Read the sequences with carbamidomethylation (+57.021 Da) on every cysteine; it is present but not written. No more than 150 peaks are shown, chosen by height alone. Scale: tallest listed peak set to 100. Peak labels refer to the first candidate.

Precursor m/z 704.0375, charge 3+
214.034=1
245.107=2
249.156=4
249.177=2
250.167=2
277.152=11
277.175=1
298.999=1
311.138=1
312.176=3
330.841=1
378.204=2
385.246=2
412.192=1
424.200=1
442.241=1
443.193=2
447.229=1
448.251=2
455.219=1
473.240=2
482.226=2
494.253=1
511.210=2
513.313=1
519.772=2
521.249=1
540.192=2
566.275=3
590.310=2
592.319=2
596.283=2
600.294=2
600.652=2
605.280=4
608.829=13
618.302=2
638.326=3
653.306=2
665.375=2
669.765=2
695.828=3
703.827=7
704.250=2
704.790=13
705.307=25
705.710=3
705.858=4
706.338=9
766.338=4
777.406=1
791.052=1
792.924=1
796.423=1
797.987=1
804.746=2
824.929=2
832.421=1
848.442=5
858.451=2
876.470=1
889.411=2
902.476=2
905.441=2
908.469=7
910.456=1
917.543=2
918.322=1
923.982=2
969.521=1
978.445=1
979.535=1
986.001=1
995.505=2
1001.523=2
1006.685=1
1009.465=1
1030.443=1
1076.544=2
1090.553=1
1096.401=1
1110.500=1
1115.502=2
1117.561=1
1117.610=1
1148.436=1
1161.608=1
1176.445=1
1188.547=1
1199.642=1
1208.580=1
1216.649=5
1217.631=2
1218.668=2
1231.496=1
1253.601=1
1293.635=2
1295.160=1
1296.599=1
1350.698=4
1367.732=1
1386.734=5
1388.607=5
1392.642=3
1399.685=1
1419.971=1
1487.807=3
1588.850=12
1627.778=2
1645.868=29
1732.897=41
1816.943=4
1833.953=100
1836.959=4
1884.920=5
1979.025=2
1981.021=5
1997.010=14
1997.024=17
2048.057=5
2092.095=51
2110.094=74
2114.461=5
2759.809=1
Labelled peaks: 249.16 [a2+] | 277.15 [b2+] | 312.18 [y2+] | 378.20 [b3+] | 447.23 [b4-H2O+] | 605.28 [b6-H2O+] | 608.83 [y10++] | 665.38 [y11++] | 706.34 [b7-H2O+] | 777.41 [y6+] | 848.44 [y7+] | 858.45 [y16-NH3++] | 908.47 [y17-H2O++] | 1199.64 [y10-NH3+] | 1216.65 [y10+] | 1386.73 [y12+] | 1487.81 [y13+] | 1588.85 [y14+] | 1645.87 [y15+] | 1732.90 [y16+] | 1816.94 [y17-NH3+] | 1833.95 [y17+] | 1979.03 [y18-H2O+] | 1997.02 [y18+] | 2110.09 [prec+]
Best match: IYTSGTTGLPK(+72.02)AATINHHR
P(correct): 0.90
Competing matches: nothing close
Elemental formula: C92H148N28O29 | Monoisotopic mass: 2109.0967 Da | Error: -2.9 ppm | Bonds covered: 12 of 18 | Protein: Long-chain fatty acid transport protein 2 (Slc27a2, O35488) | Taxon: Mus musculus | Observed mass: 2109.091 Da

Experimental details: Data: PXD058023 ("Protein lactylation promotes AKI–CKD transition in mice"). Species of origin: Mus musculus. Sample details: material: kidney. Digestion enzyme: trypsin. Note that the instrument was timsTOF Pro. Processing: isotope clusters collapsed and converted to charge 1; other peaks left as measured.